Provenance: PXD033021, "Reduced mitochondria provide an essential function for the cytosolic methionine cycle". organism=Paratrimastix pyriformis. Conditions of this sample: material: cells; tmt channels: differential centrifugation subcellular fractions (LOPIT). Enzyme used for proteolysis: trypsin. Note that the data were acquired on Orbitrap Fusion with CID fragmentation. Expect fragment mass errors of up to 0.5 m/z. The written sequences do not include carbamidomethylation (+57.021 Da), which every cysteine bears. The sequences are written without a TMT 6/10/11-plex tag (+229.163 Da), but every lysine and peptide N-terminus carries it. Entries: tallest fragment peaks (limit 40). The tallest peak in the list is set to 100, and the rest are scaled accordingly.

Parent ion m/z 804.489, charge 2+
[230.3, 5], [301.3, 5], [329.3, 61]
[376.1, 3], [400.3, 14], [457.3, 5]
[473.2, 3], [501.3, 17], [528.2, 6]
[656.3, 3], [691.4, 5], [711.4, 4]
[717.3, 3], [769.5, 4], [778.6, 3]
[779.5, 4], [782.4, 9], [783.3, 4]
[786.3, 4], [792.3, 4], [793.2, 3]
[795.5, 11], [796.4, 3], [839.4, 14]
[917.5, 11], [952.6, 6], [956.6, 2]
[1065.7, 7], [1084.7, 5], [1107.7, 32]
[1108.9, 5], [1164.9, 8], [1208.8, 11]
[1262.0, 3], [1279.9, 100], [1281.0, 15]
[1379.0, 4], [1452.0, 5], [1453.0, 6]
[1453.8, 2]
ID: VATPLQILVDGPR (very high)
Molecular formula: C70[13C]4H127N18[15N]O20 | Calculated mass: 1606.9609 Da | Explained intensity: 71% | Cleavages seen: 7 of 12 | Source protein: Histidine kinase (PAPYR_3615, A0ABQ8UM18) | Position in protein: 1040-1052 | Observed mass: 1606.963 Da
Identified fragments: y6 at 656.3, y7 at 769.5, y10 at 1107.7, y11 at 1208.8, b2 at 400.3, b3 at 501.3, b5 at 711.4, b6 at 839.4, b7 at 952.6, b8 at 1065.7, b9 at 1164.9, a1 at 301.3, y3 or b1 at 329.3, y12 or b10 at 1279.9, precursor-18^2 at 795.5